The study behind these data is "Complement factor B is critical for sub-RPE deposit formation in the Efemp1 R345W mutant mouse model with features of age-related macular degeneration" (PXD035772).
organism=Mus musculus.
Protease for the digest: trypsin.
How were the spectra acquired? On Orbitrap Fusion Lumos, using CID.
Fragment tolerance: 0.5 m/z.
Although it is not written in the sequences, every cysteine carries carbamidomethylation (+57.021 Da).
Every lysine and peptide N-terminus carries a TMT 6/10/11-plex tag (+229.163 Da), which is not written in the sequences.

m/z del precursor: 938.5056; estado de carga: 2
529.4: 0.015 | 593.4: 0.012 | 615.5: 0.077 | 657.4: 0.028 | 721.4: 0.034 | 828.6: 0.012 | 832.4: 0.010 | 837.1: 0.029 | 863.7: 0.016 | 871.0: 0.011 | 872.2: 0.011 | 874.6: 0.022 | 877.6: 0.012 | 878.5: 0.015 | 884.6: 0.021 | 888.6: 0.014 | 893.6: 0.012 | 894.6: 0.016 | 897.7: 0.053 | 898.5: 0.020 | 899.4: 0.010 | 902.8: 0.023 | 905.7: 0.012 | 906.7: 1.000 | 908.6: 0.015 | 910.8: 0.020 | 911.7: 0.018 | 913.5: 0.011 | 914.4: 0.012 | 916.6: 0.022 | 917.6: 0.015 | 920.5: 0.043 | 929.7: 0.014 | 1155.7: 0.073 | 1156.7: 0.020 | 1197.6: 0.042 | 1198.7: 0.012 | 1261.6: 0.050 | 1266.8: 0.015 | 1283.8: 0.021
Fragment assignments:
615.5  y5
1155.7  y11
1283.8  y12 +Q
721.4  b4
1261.6  b10
1156.7  y11 isotope
Putative peptide: SM(+15.99)EQPGGTLDLTLIR 65%